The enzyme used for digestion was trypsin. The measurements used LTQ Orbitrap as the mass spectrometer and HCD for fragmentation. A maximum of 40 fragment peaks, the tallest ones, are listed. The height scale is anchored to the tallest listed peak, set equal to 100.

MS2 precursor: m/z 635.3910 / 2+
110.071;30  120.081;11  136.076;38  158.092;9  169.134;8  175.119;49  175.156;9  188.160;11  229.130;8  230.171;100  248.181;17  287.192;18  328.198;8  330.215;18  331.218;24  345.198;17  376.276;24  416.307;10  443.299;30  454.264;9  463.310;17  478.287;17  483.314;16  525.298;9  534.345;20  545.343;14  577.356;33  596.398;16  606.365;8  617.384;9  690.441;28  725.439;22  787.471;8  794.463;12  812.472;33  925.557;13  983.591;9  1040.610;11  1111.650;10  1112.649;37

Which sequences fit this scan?
[TMT6plex]-GPVLESIVAR
How sure: 99%

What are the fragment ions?
175.119 y(1)+, 545.343 y(5)+, 787.471 y(7)+, 983.591 y(9)+, 287.192 b(1)+, 483.314 b(3)+, 596.398 b(4)+, 725.439 b(5)+, 812.472 b(6)+, 925.557 b(7)+, 158.092 y(1)-NH3+, 229.130 y(2)-NH3+, 328.198 y(3)-NH3+, 794.463 b(6)-H2O+, 230.171 whole tag